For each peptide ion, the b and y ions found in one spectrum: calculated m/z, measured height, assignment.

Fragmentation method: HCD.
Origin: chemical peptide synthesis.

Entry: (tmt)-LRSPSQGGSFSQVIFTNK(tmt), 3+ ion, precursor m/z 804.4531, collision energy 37
#1 343.25|17 b(1)
#2 376.28|39 y(1)
#3 385.74|2 b(5)++
#4 449.77|3 b(6)++
#5 478.28|3 b(7)++
#6 490.32|30 y(2)
#7 499.36|3 b(2)
#8 506.79|5 b(8)++
#9 550.31|20 b(9)++
#10 591.37|48 y(3)
#11 623.84|18 b(10)++
#12 667.36|33 b(11)++
#13 700.39|2 y(10)++
#14 731.39|100 b(12)++
#15 738.43|74 y(4)
#16 780.92|36 b(13)++
#17 837.46|9 b(14)++
#18 851.52|47 y(5)
#19 898.53|3 b(6)
#20 950.59|12 y(6)
#21 955.55|3 b(7)
#22 1012.57|3 b(8)
#23 1035.05|2 y(17)++
#24 1078.65|3 y(7)
#25 1099.61|6 b(9)
#26 1246.67|5 b(10)
#27 1333.71|6 b(11)
#28 1461.76|5 b(12)
#29 1560.83|3 b(13)

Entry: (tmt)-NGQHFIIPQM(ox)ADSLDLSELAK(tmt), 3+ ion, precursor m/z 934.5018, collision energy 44
#1 333.68|46 b(4)++
#2 344.21|9 b(1)
#3 376.28|28 y(1)
#4 401.23|18 b(2)
#5 407.21|13 b(5)++
#6 447.31|19 y(2)
#7 463.76|3 b(6)++
#8 529.29|100 b(3)
#9 560.40|12 y(3)
#10 666.35|64 b(4)
#11 689.44|5 y(4)
#12 769.40|2 y(12)++
#13 776.47|7 y(5)
#14 813.42|34 b(5)
#15 889.56|5 y(6)
#16 926.50|13 b(6)
#17 1004.58|3 y(7)
#18 1039.59|3 b(7)
#19 1204.70|2 y(9)

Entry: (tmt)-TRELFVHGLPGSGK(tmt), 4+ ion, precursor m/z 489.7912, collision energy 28
#1 260.67|1 y(3)++
#2 337.71|100 y(5)++
#3 371.55|11 b(7)+++
#4 376.28|4 y(1)
#5 390.56|29 b(8)+++
#6 428.25|9 b(9)+++
#7 433.30|10 y(2)
#8 438.76|1 b(5)++
#9 479.61|3 b(11)+++
#10 488.29|7 b(6)++
#11 520.33|14 y(3)
#12 556.82|10 b(7)++
#13 577.35|24 y(4)
#14 585.34|73 b(8)++
#15 641.88|56 b(9)++
#16 674.40|18 y(5)
#17 718.91|1 b(11)++
#18 975.58|1 b(6)

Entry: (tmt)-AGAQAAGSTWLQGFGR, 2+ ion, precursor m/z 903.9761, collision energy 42
#1 175.12|49 y(1)
#2 232.14|16 y(2)
#3 301.21|67 b(1)
#4 358.23|79 b(2)
#5 379.21|12 y(3)
#6 429.27|73 b(3)
#7 436.23|32 y(4)
#8 526.27|2 y(9)++
#9 557.32|100 b(4)
#10 564.29|16 y(5)
#11 628.36|63 b(5)
#12 677.37|13 y(6)
#13 699.40|29 b(6)
#14 756.42|25 b(7)
#15 843.45|26 b(8)
#16 863.45|14 y(7)
#17 944.50|22 b(9)
#18 964.50|6 y(8)
#19 1051.53|4 y(9)
#20 1108.55|11 y(10)
#21 1130.58|5 b(10)
#22 1179.59|11 y(11)
#23 1243.66|2 b(11)
#24 1250.63|9 y(12)
#25 1378.69|3 y(13)
#26 1506.74|5 y(15)

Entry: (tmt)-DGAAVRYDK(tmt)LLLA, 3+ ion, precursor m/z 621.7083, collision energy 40
#1 203.14|18 y(2)
#2 345.20|64 b(1)
#3 400.23|25 b(6)++
#4 402.22|11 b(2)
#5 473.26|43 b(3)
#6 539.28|100 b(8)++
#7 544.29|89 b(4)
#8 643.36|32 b(5)
#9 717.91|7 b(9)++
#10 759.96|50 y(12)++
#11 774.45|11 b(10)++
#12 786.57|25 y(5)
#13 799.46|14 b(6)
#14 830.99|7 b(11)++
#15 1064.66|7 y(7)
#16 1077.55|11 b(8)

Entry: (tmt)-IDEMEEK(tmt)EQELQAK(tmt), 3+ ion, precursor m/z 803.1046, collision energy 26
#1 343.25|44 b(1)
#2 376.28|47 y(1)
#3 447.31|53 y(2)
#4 458.28|81 b(2)
#5 575.37|46 y(3)
#6 587.32|24 b(3)
#7 667.36|33 b(7)++
#8 688.46|57 y(4)
#9 716.43|58 y(8)++
#10 718.36|14 b(4)
#11 731.88|64 b(8)++
#12 780.95|52 y(9)++
#13 795.91|53 b(9)++
#14 817.50|25 y(5)
#15 845.47|18 y(10)++
#16 847.41|30 b(5)
#17 860.43|100 b(10)++
#18 911.00|36 y(11)++
#19 916.97|53 b(11)++
#20 945.56|30 y(6)
#21 975.52|76 y(12)++
#22 981.00|53 b(12)++
#23 1016.52|31 b(13)++
#24 1033.03|52 y(13)++